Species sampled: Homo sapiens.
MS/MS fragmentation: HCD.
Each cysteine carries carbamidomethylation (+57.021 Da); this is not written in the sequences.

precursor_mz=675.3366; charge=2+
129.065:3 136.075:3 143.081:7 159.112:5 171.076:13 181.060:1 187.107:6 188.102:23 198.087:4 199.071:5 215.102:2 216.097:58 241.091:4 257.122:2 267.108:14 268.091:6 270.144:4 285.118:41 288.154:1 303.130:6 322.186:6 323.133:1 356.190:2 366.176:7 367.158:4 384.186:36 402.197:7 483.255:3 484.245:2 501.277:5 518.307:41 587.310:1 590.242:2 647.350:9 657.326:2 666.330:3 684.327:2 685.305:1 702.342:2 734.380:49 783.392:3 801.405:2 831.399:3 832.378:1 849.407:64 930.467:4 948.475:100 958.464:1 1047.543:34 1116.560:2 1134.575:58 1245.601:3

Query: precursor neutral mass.
A neutral mass of 1348.659 Da follows from (m/z − 1.00728) × 2.

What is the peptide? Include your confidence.
NTSVVDSEPVRF, 99%

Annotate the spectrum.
{"159.112": "internal SV-CO", "187.107": "internal SV", "188.102": "a2", "198.087": "b2-H2O", "199.071": "b2-NH3", "215.102": "internal VD", "216.097": "b2", "270.144": "internal TSV-H2O", "285.118": "b3-H2O", "288.154": "internal TSV", "303.130": "b3", "322.186": "y2", "384.186": "b4-H2O", "402.197": "b4", "483.255": "b5-H2O", "501.277": "y4-NH3", "518.307": "y4", "647.350": "y5", "666.330": "precursor-H2O++", "734.380": "y6", "831.399": "y7-H2O", "849.407": "y7", "930.467": "y8-H2O", "948.475": "y8", "1047.543": "y9", "1116.560": "y10-H2O", "1134.575": "y10"}

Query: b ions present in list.
b2, b3 and b4.

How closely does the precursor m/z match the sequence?
The m/z should be 675.3384 in theory, so the error is -2.7 ppm.